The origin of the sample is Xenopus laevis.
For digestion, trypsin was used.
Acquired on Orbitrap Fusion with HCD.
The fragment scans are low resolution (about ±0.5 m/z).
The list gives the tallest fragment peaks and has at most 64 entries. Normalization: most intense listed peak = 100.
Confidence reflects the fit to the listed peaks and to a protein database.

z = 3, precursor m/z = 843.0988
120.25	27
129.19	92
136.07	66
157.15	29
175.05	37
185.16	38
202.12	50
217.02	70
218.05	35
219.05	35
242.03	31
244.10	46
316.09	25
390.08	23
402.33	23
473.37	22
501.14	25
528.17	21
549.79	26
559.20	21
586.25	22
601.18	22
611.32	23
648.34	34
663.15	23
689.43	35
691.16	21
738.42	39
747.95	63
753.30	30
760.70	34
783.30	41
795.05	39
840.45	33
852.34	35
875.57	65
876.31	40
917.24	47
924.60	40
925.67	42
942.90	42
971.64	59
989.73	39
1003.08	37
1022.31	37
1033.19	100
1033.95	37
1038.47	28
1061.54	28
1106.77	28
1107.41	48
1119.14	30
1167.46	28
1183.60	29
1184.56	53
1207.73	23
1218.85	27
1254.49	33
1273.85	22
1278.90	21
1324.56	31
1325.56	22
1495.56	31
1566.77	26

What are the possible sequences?
NSNFSEVALAGLASKENFSSVSLR (0.99)

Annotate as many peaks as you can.
1033.19 -> y20(2+); 875.57 -> y17(2+); 747.95 -> y14(2+); 202.12 -> b2; 783.30 -> y15(2+); 989.73 -> y19(2+); 175.05 -> y1; 689.43 -> y20(3+); 648.34 -> y6; 840.45 -> y16(2+); 1324.56 -> y12; 157.15 -> y1-H2O; 1106.77 -> y21(2+); 1038.47 -> y9; 120.25 -> immonium F; 316.09 -> b3; 663.15 -> y12(2+); 1325.56 -> y12+i

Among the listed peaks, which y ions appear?
y1, y6, y9, y12, y14, y15, y16, y17, y19, y20 and y21.

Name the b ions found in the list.
b2 and b3.